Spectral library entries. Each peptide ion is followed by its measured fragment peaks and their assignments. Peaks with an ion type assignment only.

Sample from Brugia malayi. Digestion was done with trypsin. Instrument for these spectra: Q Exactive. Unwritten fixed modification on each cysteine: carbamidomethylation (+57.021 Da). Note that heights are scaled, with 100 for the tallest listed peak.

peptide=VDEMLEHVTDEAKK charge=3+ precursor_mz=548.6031
[
x 102.055; abundance 16; ion imm E
x 104.053; abundance 16; ion imm M
x 110.071; abundance 60; ion imm H
x 129.102; abundance 83; ion y1-H2O
x 130.086; abundance 19; ion y1-NH3
x 147.112; abundance 21; ion y1
x 187.107; abundance 28; ion a2
x 199.071; abundance 5; ion int(TD-H2O)
x 200.139; abundance 7; ion int(AK)
x 201.086; abundance 6; ion int(EA)
x 201.123; abundance 4; ion int(VT)
x 209.139; abundance 12; ion int(HV-CO)
x 215.102; abundance 40; ion b2
x 217.081; abundance 26; ion int(TD)
x 233.095; abundance 7; ion int(EM-CO)
x 237.134; abundance 10; ion int(HV)
x 245.076; abundance 45; ion int(DE)
x 249.098; abundance 10; ion int(EH-H2O)
x 257.197; abundance 4; ion y2-H2O
x 261.090; abundance 8; ion int(EM)
x 267.108; abundance 22; ion int(EH)
x 275.207; abundance 9; ion y2
x 344.144; abundance 8; ion b3
x 346.123; abundance 5; ion int(TDE)
x 346.244; abundance 8; ion y3
x 366.176; abundance 7; ion int(EHV)
x 376.116; abundance 15; ion int(DEM)
x 380.192; abundance 7; ion int(LEH)
x 417.159; abundance 4; ion int(TDEA)
x 453.207; abundance 7; ion int(HVTD)
x 464.247; abundance 4; ion y8++
x 464.747; abundance 4; ion y8++ isotope
x 475.286; abundance 10; ion y4
x 528.769; abundance 5; ion y9++
x 542.597; abundance 4; ion p-H2O+++
x 585.310; abundance 17; ion y10++
x 590.313; abundance 5; ion y5
x 650.831; abundance 20; ion y11++
x 691.358; abundance 13; ion y6
x 706.347; abundance 11; ion y12-H2O++
x 715.351; abundance 53; ion y12++
x 763.858; abundance 9; ion y13-H2O++
x 772.864; abundance 100; ion y13++
x 790.430; abundance 14; ion y7
x 854.366; abundance 5; ion b7
x 927.486; abundance 12; ion y8
x 1056.526; abundance 7; ion y9
]
Probability: 0.99

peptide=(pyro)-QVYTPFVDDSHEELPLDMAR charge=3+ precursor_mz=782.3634
[
x 102.055; abundance 4; ion imm E
x 110.071; abundance 20; ion imm H
x 120.081; abundance 10; ion imm F
x 136.075; abundance 100; ion imm Y
x 158.092; abundance 4; ion y1-NH3
x 175.118; abundance 14; ion y1
x 183.112; abundance 7; ion a2
x 203.084; abundance 3; ion int(MA)
x 217.133; abundance 26; ion int(PF-CO)
x 225.098; abundance 4; ion int(SH)
x 229.129; abundance 3; ion y2-NH3
x 237.122; abundance 17; ion int(YT-CO)
x 245.128; abundance 16; ion int(PF)
x 247.107; abundance 5; ion int(YT-H2O)
x 265.117; abundance 14; ion int(YT)
x 267.108; abundance 3; ion int(HE)
x 326.170; abundance 11; ion int(PLD)
x 344.196; abundance 3; ion int(PFV)
x 346.175; abundance 4; ion a3
x 351.683; abundance 4; ion y6++
x 374.169; abundance 17; ion b3
x 377.195; abundance 20; ion y3
x 447.223; abundance 4; ion a4
x 457.207; abundance 10; ion b4-H2O
x 459.221; abundance 3; ion int(PFVD)
x 475.218; abundance 29; ion b4
x 492.220; abundance 4; ion y4
x 574.250; abundance 4; ion int(PFVDD)
x 605.794; abundance 4; ion y10++
x 657.973; abundance 5; ion y17+++
x 658.308; abundance 7; ion y17+++ isotope
x 702.357; abundance 27; ion y6
x 764.338; abundance 9; ion y13++
x 764.839; abundance 9; ion y13++ isotope
x 776.355; abundance 8; ion p-H2O+++
x 776.691; abundance 13; ion p-NH3+++
x 813.870; abundance 9; ion y14++
x 815.444; abundance 8; ion y7
x 887.403; abundance 7; ion y15++
x 935.932; abundance 91; ion y16++
x 944.487; abundance 9; ion y8
x 1073.527; abundance 11; ion y9
x 1210.582; abundance 4; ion y10
x 1297.615; abundance 5; ion y11
x 1527.657; abundance 3; ion y13
]
Probability: 0.99

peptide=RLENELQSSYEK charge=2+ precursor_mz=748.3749
[
x 101.071; abundance 22; ion imm Q
x 102.055; abundance 19; ion imm E
x 112.087; abundance 6; ion imm R-NH3
x 129.102; abundance 69; ion y1-H2O
x 130.086; abundance 46; ion y1-NH3
x 136.075; abundance 100; ion imm Y
x 147.112; abundance 49; ion y1
x 223.107; abundance 11; ion int(SY-CO)
x 242.148; abundance 5; ion int(LQ)
x 244.092; abundance 5; ion int(EN)
x 251.101; abundance 6; ion int(SY)
x 258.143; abundance 34; ion y2-H2O
x 265.117; abundance 6; ion int(YE-CO)
x 276.154; abundance 15; ion y2
x 293.111; abundance 5; ion int(YE)
x 382.206; abundance 6; ion b3-NH3
x 399.232; abundance 19; ion b3
x 439.218; abundance 10; ion y3
x 513.275; abundance 14; ion b4
x 526.250; abundance 7; ion y4
x 613.279; abundance 7; ion y5
x 614.322; abundance 27; ion a5
x 625.289; abundance 17; ion b5-NH3
x 642.317; abundance 68; ion b5
x 727.405; abundance 11; ion a6
x 738.374; abundance 6; ion b6-NH3
x 739.363; abundance 12; ion p-H2O++
x 739.857; abundance 13; ion p-NH3++
x 755.401; abundance 28; ion b6
x 855.465; abundance 7; ion a7
x 883.458; abundance 18; ion b7
x 1029.523; abundance 26; ion a9
x 1039.508; abundance 15; ion b9-H2O
x 1057.524; abundance 16; ion b9
x 1192.591; abundance 28; ion a10
x 1220.577; abundance 13; ion b10
x 1321.630; abundance 12; ion y11-H2O
x 1349.617; abundance 15; ion b11
]
Probability: 0.99

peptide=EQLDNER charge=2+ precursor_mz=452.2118
[
x 101.071; abundance 2; ion imm Q
x 102.055; abundance 39; ion a1
x 112.087; abundance 6; ion imm R-NH3
x 158.092; abundance 12; ion y1-NH3
x 175.118; abundance 48; ion y1
x 201.122; abundance 7; ion int(LD-CO)
x 216.097; abundance 3; ion int(NE-CO)
x 229.118; abundance 7; ion int(LD)
x 230.076; abundance 5; ion int(DN)
x 230.112; abundance 3; ion a2
x 240.097; abundance 62; ion b2-H2O
x 241.081; abundance 8; ion b2-NH3
x 244.092; abundance 5; ion int(NE)
x 258.108; abundance 13; ion b2
x 286.150; abundance 5; ion y2-H2O
x 287.134; abundance 4; ion y2-NH3
x 304.160; abundance 20; ion y2
x 315.147; abundance 3; ion y5-NH3++
x 323.660; abundance 9; ion y5++
x 343.159; abundance 2; ion int(LDN)
x 353.182; abundance 8; ion b3-H2O
x 378.685; abundance 7; ion y6-H2O++
x 401.176; abundance 13; ion y3-NH3
x 418.203; abundance 62; ion y3
x 515.218; abundance 8; ion y4-H2O
x 516.202; abundance 12; ion y4-NH3
x 533.230; abundance 92; ion y4
x 628.303; abundance 3; ion y5-H2O
x 629.286; abundance 5; ion y5-NH3
x 646.313; abundance 100; ion y5
x 757.344; abundance 12; ion y6-NH3
]
Probability: 0.99